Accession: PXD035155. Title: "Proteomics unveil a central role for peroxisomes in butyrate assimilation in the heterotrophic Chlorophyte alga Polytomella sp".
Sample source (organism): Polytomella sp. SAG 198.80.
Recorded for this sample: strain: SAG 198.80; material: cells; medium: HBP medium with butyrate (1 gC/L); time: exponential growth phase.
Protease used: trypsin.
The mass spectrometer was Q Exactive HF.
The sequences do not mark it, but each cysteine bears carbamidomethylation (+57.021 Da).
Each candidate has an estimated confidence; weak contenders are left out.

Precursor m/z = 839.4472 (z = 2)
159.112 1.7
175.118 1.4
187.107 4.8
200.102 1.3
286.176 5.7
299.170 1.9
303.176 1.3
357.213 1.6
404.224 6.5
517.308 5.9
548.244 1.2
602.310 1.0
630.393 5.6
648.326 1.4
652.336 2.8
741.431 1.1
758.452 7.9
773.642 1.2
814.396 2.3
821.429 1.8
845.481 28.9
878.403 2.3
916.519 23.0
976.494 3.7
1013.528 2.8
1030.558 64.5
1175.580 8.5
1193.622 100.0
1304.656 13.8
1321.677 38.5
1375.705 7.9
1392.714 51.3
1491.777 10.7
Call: SVVAQYNASQLLTQR 99%
Theoretical neutral mass: 1676.8846 Da
Precursor mass error: -2.8 ppm
Share of listed intensity explained: 95%
Bond coverage: 13 of 14
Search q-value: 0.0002
Observed mass: 1676.880 Da
Order not shown by the fragments: S1-V2
Assignments: 175.118 y1, 303.176 y2, 404.224 y3, 517.308 y4, 630.393 y5, 758.452 y6, 845.481 y7, 916.519 y8, 1030.558 y9, 1193.622 y10, 1321.677 y11, 1392.714 y12, 1491.777 y13, 187.107 b2, 286.176 b3, 357.213 b4, 648.326 b6, 1375.705 b13, 741.431 y6-NH3, 1013.528 y9-NH3, 1304.656 y11-NH3, 652.336 y11-H2O²⁺, 159.112 a2, 200.102 int(AQ), 299.170 int(VAQ)